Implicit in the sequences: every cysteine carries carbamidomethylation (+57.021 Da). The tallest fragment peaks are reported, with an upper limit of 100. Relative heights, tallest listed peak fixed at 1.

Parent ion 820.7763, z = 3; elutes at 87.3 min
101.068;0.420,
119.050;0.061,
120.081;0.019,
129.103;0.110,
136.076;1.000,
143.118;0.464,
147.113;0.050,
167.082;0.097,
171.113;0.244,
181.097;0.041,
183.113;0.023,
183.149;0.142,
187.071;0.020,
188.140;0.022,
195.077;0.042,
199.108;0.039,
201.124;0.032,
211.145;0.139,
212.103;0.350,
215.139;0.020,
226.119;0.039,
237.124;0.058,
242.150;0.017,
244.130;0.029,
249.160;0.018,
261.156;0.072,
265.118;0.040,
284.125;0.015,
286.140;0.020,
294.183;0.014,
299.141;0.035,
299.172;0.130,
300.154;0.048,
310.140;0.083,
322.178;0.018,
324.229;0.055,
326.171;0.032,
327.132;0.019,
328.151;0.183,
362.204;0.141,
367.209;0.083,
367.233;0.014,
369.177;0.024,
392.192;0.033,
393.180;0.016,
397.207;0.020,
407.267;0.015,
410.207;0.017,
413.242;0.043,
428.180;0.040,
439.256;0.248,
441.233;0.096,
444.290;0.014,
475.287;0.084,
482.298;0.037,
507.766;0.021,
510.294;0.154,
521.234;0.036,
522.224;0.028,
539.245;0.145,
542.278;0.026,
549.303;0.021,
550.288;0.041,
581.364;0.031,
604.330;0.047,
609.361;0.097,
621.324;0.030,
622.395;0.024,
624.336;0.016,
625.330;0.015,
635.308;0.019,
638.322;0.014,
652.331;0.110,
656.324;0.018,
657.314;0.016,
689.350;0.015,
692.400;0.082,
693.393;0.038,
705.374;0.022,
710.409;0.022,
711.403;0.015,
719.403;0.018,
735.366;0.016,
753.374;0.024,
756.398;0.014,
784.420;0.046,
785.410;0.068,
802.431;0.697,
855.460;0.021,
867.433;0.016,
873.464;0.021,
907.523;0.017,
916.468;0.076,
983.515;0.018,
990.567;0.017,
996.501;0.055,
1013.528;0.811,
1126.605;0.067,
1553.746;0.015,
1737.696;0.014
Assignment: GIQPLLDAVTYYLPNPTEITNK (0.99)
Mods: none
Molecular formula: C113H178N26O35
Bonds covered: 14 of 21
From protein: Elongation factor G (fusA, A0AA87NRK8)
Location: 266-287
Observed mass: 2459.307 Da
Peaks accounted for:
136.076 imm. Y
1013.528 y(9)+
802.431 y(7)+
143.118 a(2)+
212.103 internal-PN
439.256 internal-PLLD
171.113 b(2)+
328.151 internal-PTE
510.294 internal-PLLDA
539.245 internal-PNPTE
183.149 internal-PL-CO
362.204 y(3)+
211.145 internal-PL
299.172 b(3)+
129.103 y(1)-H2O+
652.331 internal-PNPTEI
609.361 internal-PLLDAV
441.233 internal-PTEI
475.287 y(4)+
310.140 internal-PTE-H2O
916.468 y(8)+
261.156 y(2)+
785.410 y(7)-NH3+
1126.605 y(10)+
237.124 internal-TY-CO
324.229 internal-PLL
996.501 y(9)-NH3+
147.113 y(1)+
300.154 internal-LDA
604.330 y(5)+
784.420 y(7)-H2O+
413.242 internal-LLDA
181.097 internal-PT-H2O
428.180 internal-TYY
265.118 internal-TY
226.119 internal-QP
199.108 internal-PT
299.141 internal-YY-CO
201.124 internal-VT
244.130 y(2)-NH3+
542.278 internal-PTEIT
622.395 b(6)+
183.113 internal-VT-H2O
705.374 y(6)+
187.071 internal-DA
215.139 internal-IT
286.140 internal-DAV
327.132 internal-YY
719.403 b(7)-H2O+
656.324 internal-PTEITN
907.523 b(9)+
242.150 internal-IQ
990.567 b(10)-H2O+
410.207 internal-PNPT

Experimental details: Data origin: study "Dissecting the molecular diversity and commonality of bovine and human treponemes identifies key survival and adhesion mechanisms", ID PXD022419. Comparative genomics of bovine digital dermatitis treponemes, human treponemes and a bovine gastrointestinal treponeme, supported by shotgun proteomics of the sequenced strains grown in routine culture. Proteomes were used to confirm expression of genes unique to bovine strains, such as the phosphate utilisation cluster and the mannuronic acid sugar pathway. Sample details: material: cell pellet. enzyme=trypsin. The spectra were recorded on Q Exactive.